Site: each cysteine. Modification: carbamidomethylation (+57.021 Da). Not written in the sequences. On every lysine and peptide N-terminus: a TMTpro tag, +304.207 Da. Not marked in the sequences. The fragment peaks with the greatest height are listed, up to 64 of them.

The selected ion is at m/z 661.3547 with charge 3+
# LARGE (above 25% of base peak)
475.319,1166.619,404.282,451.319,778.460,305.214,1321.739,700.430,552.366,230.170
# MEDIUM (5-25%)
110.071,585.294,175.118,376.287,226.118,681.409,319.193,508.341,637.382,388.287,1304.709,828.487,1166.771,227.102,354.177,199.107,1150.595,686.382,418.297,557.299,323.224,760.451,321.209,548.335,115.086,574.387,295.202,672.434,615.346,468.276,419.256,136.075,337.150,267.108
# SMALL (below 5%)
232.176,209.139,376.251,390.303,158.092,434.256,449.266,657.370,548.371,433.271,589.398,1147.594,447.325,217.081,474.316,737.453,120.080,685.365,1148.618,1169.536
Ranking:
* VAPQQCSEPETK (high, 99%)
Calculated mass: 1981.0436 Da
Explained intensity: 50%
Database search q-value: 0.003
Protein match: Rab-like protein 6 (Rabl6, Q5U3K5)
Residues: 496-507
Organism: Mus musculus
Measured neutral mass: 1981.042 Da
Order not shown by the fragments: P3-Q4, C6-E8
Fragment matches: 451.32 is y1 +K; 552.37 is y2 +T; 681.41 is y3 +E; 778.46 is y4 +P; 404.28 is b1 +V; 475.32 is b2 +A; 700.43 is b4 +PQ; 828.49 is b5 +Q; 760.45 is y4-H2O; 376.29 is a1; 447.33 is a2; 672.43 is a4; 199.11 is internal EP-CO; 217.08 is internal SE; 226.12 is internal PQ; 227.10 is internal EP; 354.18 is internal PQQ; 305.21 is whole tag

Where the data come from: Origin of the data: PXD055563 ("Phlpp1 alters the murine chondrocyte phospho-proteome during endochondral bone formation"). Species of origin: Mus musculus. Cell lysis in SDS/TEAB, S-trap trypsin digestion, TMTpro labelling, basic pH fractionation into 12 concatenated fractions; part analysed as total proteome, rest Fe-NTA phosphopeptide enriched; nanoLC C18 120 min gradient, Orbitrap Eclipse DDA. Experimental condition: material: chondrocytes; extract: total protein (unenriched); fraction: 11. The digesting enzyme was trypsin.